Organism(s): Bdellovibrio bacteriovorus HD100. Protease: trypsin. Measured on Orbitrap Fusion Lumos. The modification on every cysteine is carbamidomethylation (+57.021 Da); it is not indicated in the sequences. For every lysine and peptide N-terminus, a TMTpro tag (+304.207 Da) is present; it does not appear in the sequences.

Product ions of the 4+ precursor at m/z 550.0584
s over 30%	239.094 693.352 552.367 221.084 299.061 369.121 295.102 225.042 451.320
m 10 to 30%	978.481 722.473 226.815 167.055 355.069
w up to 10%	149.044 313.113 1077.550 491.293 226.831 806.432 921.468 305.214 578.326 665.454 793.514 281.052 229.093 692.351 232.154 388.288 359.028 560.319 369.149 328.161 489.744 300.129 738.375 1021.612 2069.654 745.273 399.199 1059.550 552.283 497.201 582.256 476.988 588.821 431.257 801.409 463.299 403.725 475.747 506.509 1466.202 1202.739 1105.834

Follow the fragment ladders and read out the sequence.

Precursor: m/z 550.0584; charge: 4+; neutral mass: 2196.204 Da.

Reading from the C-terminal end, the y series starts at water plus a proton (19.018):
y1 451.320: +432.302 = K(+304.21)
y2 552.367: +101.047 = T
y3 665.454: +113.087 = L/I
y4 722.473: +57.019 = G
y5 793.514: +71.041 = A
Subtracting the last y ion from MH+: 1403.70 = a gap (residues unknown)

b ions, from the N-terminus, starting at a proton (1.007):
b1 491.293: +490.286 = W with the terminal +304.21
b2 578.326: +87.033 = S
b3 693.352: +115.026 = D
b4 806.432: +113.080 = L/I
b5 921.468: +115.036 = D
b6 978.481: +57.013 = G
b7 1077.550: +99.069 = V

From b 1077.550, y 793.514 and the neutral mass: 327.16 = a gap (residues unknown)

The steps fix WSDLDGV[gap 327.16]AGLTK, where a mass stands for residues that they leave open. Read L as L or I.

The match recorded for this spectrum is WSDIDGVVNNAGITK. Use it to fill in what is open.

327.16 Da is VNN, whose residues add up to 327.154.
Its calculated mass is 2196.204 Da, and the precursor gives 2196.204.

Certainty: firm
Annotated peaks: y1 at 451.320, y2 at 552.367, y3 at 665.454, y4 at 722.473, y5 at 793.514, b1 at 491.293, b2 at 578.326, b3 at 693.352, b4 at 806.432, b5 at 921.468, b6 at 978.481, b7 at 1077.550, b2-H2O at 560.319, b7-H2O at 1059.550, a1 at 463.299, internal NNA at 300.129, internal VNN at 328.161, internal VNNA at 399.199, intact tag at 305.214